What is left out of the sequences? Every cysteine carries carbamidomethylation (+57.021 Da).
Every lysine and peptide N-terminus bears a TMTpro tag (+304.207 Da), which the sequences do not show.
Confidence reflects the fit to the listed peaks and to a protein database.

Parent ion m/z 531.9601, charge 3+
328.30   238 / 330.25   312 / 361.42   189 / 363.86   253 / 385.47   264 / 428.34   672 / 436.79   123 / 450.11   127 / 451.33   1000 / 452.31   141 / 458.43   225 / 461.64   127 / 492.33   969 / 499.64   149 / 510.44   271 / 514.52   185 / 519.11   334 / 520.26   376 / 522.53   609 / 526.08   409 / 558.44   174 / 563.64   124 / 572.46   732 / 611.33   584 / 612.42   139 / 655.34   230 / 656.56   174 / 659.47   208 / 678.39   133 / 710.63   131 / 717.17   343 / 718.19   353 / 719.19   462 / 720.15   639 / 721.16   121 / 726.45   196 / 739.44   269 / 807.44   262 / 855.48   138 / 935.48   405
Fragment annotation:
b4++	328.30
b5++	363.86
b6++	428.34
y1	451.33
y1 M+1	452.31
b7++	492.33
y6++	520.26
prec-H2O+++	526.08
b8++	572.46
y2	611.33
y2 M+1	612.42
b4	655.34
b5	726.45
y3	739.44
b6	855.48
Possible peptides:
  HGGVAEQCK (almost certain, 99%)
Calculated monoisotopic mass: 1592.8590 Da
Matched intensity: 50%
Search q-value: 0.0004
Protein match: Dedicator of cytokinesis protein 10 (DOCK10, Q96BY6)
Position in protein: 1990-1998
Organism: Homo sapiens
Neutral mass: 1592.858 Da

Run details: The sample originates from Homo sapiens. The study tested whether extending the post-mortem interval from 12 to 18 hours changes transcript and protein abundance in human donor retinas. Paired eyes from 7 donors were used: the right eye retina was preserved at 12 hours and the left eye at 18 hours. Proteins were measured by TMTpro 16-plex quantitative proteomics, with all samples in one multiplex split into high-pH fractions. Digestion protease: trypsin. The instrument in this experiment was Orbitrap Eclipse; ions were fragmented by CID. Fragments were measured at unit resolution, so match them within 0.5 m/z.